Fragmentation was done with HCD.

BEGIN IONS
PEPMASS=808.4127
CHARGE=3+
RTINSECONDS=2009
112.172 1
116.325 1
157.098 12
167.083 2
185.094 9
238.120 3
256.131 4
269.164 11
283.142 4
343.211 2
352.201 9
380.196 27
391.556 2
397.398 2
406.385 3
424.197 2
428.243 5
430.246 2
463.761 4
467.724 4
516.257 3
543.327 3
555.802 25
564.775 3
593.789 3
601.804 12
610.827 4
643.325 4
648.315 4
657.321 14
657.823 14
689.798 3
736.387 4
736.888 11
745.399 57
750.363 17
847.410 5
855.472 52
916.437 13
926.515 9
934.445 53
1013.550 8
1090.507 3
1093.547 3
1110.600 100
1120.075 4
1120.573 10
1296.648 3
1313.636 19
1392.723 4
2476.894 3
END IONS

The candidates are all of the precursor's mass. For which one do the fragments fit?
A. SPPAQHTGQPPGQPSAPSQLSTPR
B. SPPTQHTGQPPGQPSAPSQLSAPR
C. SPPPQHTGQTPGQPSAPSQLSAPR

B (SPPTQHTGQPPGQPSAPSQLSAPR). Matched fragment ions of the b and y series: 2 for A, 21 for B and 17 for C.

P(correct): 99%
Explained peaks: 157.10 (a2), 167.08 (b2-18), 185.09 (b2), 238.12 (internal PSA-18), 256.13 (internal PSA), 283.14 (internal GQP), 343.21 (y3), 380.20 (internal GQPP), 424.20 (internal QHTG), 428.24 (y8(2+)), 430.25 (y4), 463.76 (y9(2+)), 467.72 (b9(2+)), 516.26 (b10(2+)), 543.33 (y5), 555.80 (y11(2+)), 564.78 (b11(2+)), 610.83 (y12-18(2+)), 648.32 (b6), 657.32 (b13(2+)), 657.82 (b13(2+) 13C), 736.39 (y15-18(2+)), 736.89 (y15-17(2+)), 745.40 (y15(2+)), 855.47 (y8), 916.44 (b9-18), 926.52 (y9), 934.45 (b9), 1013.55 (y10), 1110.60 (y11), 1120.08 (y22(2+)), 1120.57 (y22(2+) 13C), 1313.64 (b13), 1392.72 (y14)